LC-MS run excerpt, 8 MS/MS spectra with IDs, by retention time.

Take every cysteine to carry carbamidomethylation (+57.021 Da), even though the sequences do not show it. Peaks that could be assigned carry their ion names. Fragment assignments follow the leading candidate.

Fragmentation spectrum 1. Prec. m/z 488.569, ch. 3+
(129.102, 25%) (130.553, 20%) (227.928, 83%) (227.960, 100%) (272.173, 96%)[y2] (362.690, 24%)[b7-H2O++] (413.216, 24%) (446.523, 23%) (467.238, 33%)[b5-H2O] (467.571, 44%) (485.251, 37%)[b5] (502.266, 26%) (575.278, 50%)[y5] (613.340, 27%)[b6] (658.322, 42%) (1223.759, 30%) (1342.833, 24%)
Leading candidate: AARGEKEM[+15.9949]SSEPR
Estimated probability: 0.90
Calculated monoisotopic mass: 1462.6834 Da; Backbone bonds with an ion: 4 of 12

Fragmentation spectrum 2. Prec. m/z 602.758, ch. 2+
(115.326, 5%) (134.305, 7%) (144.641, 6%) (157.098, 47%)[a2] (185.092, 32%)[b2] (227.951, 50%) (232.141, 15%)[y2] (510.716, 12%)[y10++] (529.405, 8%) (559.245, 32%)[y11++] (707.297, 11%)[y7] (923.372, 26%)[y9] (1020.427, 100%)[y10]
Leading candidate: SPPSESEGSDGR
Estimated probability: 0.90
Calculated monoisotopic mass: 1203.5004 Da; Backbone bonds with an ion: 5 of 11

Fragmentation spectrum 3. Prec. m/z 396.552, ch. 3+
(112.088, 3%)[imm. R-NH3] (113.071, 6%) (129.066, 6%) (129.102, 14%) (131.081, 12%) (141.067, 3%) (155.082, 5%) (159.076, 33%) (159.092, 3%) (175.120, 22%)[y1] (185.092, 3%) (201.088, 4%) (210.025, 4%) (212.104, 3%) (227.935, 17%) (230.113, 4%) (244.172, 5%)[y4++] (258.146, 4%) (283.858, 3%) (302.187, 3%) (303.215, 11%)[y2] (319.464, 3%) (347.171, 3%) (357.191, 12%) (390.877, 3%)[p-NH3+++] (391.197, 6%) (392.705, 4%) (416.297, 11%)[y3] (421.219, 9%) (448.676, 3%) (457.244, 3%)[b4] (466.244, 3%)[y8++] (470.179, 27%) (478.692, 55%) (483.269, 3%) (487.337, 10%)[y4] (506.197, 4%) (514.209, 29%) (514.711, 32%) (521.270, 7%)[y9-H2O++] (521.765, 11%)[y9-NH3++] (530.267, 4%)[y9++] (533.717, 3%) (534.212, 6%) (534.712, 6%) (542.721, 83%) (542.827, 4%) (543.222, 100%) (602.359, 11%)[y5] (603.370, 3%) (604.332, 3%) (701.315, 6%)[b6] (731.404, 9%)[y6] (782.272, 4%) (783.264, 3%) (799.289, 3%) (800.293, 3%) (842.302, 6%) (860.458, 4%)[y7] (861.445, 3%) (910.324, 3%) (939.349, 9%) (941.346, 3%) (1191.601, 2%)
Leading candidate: KQAEEDAIKR
Estimated probability: 0.99
Calculated monoisotopic mass: 1186.6306 Da; Backbone bonds with an ion: 9 of 9

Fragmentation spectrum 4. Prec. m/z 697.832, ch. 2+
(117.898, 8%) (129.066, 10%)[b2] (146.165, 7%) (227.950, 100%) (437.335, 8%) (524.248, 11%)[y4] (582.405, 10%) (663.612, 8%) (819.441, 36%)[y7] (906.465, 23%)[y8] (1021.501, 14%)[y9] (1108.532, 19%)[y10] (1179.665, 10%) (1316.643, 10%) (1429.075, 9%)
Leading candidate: GAASSDSPVVYADR
Estimated probability: 0.90
Calculated monoisotopic mass: 1393.6474 Da; Backbone bonds with an ion: 6 of 13

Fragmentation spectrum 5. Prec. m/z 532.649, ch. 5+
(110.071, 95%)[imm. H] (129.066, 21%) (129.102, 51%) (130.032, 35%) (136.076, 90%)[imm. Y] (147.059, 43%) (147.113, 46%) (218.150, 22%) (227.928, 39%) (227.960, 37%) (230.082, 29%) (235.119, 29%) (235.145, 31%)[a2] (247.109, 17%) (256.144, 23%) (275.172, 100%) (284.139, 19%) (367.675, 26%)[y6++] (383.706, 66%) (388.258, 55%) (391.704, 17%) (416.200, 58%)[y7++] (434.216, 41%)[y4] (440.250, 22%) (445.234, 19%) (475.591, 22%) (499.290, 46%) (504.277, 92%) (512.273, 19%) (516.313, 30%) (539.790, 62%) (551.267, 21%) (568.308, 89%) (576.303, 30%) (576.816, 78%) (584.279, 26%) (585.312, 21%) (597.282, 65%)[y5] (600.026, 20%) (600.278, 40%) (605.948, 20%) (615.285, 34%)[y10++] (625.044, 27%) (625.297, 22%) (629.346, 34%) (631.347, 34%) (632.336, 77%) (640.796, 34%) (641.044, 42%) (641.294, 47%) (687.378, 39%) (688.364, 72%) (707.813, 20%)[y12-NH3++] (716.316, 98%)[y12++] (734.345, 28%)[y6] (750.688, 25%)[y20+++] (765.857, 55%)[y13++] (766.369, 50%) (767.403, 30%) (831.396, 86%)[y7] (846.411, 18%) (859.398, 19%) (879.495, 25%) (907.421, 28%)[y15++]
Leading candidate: VYM[+15.9949]GHGGKPWVSDFNHPHYMAGR
Estimated probability: 0.90
Calculated monoisotopic mass: 2658.2009 Da; Backbone bonds with an ion: 9 of 22

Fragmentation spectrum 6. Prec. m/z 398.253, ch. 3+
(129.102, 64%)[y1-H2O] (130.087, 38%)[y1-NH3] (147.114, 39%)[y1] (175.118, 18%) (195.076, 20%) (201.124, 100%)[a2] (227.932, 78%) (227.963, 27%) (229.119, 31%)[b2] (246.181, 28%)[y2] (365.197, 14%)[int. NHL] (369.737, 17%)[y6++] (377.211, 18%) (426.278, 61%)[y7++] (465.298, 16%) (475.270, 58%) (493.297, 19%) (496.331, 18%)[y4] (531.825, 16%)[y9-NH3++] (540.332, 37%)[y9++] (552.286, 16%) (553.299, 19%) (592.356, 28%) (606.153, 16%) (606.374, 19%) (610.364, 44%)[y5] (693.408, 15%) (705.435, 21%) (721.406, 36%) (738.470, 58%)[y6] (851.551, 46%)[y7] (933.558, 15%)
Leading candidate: IDILKNHLVK
Estimated probability: 0.99
Calculated monoisotopic mass: 1191.7339 Da; Backbone bonds with an ion: 8 of 9

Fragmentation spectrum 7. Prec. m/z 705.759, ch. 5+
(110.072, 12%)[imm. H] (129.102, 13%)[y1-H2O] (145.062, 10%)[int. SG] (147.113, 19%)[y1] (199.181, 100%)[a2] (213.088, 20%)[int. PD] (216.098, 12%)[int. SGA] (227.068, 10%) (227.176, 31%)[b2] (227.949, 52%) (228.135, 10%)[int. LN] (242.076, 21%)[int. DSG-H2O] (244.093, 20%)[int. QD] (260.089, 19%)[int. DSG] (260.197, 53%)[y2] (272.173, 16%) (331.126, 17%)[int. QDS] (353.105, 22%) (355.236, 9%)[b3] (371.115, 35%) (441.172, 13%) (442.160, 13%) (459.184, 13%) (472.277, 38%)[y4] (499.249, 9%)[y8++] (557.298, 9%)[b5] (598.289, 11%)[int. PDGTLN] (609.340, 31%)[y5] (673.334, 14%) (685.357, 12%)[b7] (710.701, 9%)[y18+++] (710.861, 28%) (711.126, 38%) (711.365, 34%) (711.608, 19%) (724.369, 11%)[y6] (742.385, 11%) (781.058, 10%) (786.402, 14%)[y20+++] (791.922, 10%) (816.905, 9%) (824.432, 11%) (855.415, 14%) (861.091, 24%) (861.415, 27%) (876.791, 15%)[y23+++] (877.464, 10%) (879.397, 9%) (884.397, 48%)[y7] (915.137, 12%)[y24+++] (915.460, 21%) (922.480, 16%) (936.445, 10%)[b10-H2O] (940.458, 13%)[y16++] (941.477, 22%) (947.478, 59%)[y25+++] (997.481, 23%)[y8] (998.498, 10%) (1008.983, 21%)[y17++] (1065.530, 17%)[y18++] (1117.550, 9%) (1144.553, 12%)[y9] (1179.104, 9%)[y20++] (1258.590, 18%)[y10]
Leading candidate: LIQDSGAPDGTLNIIHGKHEAVNFICDHPDIK
Estimated probability: 0.99
Calculated monoisotopic mass: 3523.7518 Da; Backbone bonds with an ion: 19 of 31

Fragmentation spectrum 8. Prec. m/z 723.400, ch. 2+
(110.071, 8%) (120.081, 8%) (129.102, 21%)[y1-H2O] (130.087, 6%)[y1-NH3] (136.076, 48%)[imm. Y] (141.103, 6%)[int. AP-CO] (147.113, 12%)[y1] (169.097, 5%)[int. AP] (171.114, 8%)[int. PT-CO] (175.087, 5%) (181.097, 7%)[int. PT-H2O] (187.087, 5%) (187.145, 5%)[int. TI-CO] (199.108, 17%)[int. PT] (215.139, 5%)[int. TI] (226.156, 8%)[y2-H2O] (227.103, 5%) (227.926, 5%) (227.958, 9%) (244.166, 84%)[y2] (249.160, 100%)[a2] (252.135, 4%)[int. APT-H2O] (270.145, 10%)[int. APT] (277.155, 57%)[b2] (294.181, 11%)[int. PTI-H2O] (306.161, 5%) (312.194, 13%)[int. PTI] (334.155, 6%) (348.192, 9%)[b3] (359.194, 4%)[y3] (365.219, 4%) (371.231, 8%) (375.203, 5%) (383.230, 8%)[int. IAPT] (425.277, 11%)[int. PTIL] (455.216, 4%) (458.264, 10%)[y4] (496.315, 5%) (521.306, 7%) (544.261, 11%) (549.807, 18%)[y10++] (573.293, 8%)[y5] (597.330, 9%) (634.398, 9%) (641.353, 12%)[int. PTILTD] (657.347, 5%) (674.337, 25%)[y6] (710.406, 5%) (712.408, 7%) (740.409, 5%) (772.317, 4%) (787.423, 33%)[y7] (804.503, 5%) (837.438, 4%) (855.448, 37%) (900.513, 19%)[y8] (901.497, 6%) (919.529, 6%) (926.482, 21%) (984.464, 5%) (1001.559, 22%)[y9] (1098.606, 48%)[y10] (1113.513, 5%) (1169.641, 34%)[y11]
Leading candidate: YIAPTILTDVDPK
Estimated probability: 0.99
Calculated monoisotopic mass: 1444.7813 Da; Backbone bonds with an ion: 11 of 12

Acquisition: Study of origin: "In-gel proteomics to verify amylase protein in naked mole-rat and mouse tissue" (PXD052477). The study's record names Mus musculus and Heterocephalus glaber. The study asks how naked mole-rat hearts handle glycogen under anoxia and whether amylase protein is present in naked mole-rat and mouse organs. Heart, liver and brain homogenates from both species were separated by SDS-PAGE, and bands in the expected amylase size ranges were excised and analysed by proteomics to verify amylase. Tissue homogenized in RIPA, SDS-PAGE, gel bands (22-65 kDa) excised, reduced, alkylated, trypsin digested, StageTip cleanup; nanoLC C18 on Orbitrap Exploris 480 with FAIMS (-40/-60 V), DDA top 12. Digestion of the proteins employed trypsin. The instrument in this experiment was Orbitrap Exploris 480; ions were fragmented by HCD.